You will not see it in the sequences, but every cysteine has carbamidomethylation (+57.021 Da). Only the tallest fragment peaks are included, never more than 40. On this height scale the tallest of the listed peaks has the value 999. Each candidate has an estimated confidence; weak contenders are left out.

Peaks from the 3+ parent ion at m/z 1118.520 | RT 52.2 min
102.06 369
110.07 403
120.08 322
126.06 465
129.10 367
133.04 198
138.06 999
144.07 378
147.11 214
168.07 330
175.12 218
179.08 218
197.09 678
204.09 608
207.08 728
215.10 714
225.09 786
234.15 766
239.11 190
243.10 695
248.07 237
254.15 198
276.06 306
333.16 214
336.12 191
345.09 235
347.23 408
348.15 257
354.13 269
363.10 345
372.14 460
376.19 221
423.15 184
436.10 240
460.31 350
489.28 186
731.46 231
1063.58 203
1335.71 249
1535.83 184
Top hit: (ac)-EAESCDCLQGFQLTHSLGGGTGSGMGTLLLSK, probability 0.45; else (ac)-EAESCDCLQGFQLTHSLGGGTGSGMGTLLISK, probability 0.45
The I/L forms fit the peaks equally well.
Peak annotations, assuming the first: 102.06 (Imm-E); 110.07 (Imm-H); 120.08 (Imm-F); 129.10 (y1-H2O); 133.04 (Imm-C(cam)); 144.07 (a1); 147.11 (y1); 215.10 (a2); 225.09 (b2-H2O); 234.15 (y2); 239.11 (int TH); 243.10 (b2); 248.07 (int SC); 276.06 (int CD); 333.16 (int QGF); 345.09 (int SCD-H2O); 347.23 (y3); 354.13 (b3-H2O); 363.10 (int SCD); 372.14 (b3); 436.10 (int CDC); 460.31 (y4); 731.46 (y7); 1063.58 (y11); 1335.71 (y15)

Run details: The origin of the sample is Homo sapiens. Sample conditions: material: ejaculated spermatozoa. The proteins had been digested by trypsin. The spectra were recorded with HCD fragmentation.